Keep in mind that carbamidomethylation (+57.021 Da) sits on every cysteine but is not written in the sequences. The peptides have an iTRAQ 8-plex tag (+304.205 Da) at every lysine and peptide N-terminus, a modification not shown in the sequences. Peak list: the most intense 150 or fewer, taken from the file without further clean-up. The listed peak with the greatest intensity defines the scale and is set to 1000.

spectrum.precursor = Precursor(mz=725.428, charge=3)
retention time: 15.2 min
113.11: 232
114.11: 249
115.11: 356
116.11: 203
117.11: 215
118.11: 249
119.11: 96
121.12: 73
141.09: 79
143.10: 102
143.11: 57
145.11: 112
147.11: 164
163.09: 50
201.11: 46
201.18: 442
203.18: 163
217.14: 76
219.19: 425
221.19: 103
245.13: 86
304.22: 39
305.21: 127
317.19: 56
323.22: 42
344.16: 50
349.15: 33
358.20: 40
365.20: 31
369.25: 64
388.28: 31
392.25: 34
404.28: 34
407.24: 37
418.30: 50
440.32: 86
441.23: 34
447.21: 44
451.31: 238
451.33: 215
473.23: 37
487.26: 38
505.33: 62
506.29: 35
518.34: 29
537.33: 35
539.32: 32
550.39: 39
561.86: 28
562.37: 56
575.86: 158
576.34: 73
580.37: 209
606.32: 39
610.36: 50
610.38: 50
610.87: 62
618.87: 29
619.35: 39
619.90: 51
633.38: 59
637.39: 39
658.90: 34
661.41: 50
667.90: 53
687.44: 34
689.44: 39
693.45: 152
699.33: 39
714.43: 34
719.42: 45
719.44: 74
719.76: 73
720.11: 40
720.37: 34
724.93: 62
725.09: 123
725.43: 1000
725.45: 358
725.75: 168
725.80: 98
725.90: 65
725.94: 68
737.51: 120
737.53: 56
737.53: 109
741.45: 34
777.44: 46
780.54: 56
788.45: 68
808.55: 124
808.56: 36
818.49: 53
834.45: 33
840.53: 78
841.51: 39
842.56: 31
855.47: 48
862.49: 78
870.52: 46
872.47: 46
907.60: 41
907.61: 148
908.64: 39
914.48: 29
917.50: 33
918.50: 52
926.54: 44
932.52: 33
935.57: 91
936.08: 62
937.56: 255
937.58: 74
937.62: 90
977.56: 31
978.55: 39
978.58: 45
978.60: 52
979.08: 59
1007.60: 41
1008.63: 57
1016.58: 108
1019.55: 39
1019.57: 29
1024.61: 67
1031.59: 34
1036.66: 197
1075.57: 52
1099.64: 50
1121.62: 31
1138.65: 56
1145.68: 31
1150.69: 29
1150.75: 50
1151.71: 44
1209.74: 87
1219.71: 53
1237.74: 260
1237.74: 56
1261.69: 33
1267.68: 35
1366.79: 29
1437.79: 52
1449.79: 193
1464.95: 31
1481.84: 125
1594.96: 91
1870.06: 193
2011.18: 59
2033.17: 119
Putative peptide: KAVENSPFLEK (very strong)
Modifications: only the fixed ones
Molecular formula: C78[13C]21H164N23[15N]3O27
Share of listed intensity explained: 34%
Bond coverage: 10 of 10
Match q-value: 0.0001
Neutral mass: 2173.262 Da
Peak labels: 113.11 [reporter]; 114.11 [reporter]; 115.11 [reporter]; 116.11 [reporter]; 117.11 [reporter]; 118.11 [reporter]; 119.11 [reporter]; 121.12 [reporter]; 487.26 [int PFLE]; 575.86 [b5 2+]; 580.37 [y2]; 610.36 [b6-H2O 2+]; 610.87 [b6-NH3 2+]; 658.90 [b7-H2O 2+]; 667.90 [b7 2+]; 693.45 [y3]; 719.44 [precursor-H2O 3+]; 719.76 [precursor-NH3 3+]; 737.51 [b1]; 780.54 [a2]; 808.55 [b2]; 840.53 [y4]; 862.49 [b10 2+]; 907.61 [b3]; 937.56 [y5]; 1024.61 [y6]; 1036.66 [b4]; 1121.62 [y7-NH3]; 1138.65 [y7]; 1150.69 [b5]; 1209.74 [a6]; 1219.71 [b6-H2O]; 1237.74 [b6]; 1267.68 [y8]; 1437.79 [y10]; 1481.84 [b8]; 1594.96 [b9]

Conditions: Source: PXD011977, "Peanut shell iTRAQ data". The sample was sourced from Arachis hypogaea. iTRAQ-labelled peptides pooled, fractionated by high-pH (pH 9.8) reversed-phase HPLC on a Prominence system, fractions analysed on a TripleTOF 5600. Experimental condition: run type: fraction series; material: shell; extract: high-pH reversed-phase peptide fraction; itraq channels: mixed treatment conditions. Digestion: trypsin. Mass spectrometer: TripleTOF 5600.